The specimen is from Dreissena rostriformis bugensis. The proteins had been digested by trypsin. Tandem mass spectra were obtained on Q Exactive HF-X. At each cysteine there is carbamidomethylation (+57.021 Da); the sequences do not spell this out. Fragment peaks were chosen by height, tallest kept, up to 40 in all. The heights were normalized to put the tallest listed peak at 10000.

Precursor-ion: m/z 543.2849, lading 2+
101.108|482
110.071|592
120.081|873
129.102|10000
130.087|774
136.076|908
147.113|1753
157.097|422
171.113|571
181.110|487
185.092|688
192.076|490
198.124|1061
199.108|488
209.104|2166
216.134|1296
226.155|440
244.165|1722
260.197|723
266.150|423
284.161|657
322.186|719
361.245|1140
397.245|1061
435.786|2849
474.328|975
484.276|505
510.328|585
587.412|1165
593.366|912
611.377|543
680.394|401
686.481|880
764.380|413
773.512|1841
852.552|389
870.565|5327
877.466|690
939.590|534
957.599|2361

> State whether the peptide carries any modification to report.
No reportable modification.

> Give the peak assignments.
147.11  y1 +K
244.17  y2 +P
764.38  y6
877.47  y7 +L
209.10  b2 +AH
322.19  b3 +L
129.10  y1-H2O
130.09  y1-NH3
226.16  y2-H2O
181.11  a2
101.11  immonium K
110.07  immonium H
136.08  immonium Y

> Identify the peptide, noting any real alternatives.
{"AHLLDEYPK": "98%"}

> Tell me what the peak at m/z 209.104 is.
It is b2 at m/z 209.104: the first 2 residues (AH), charge 1+.

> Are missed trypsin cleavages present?
Count: 0.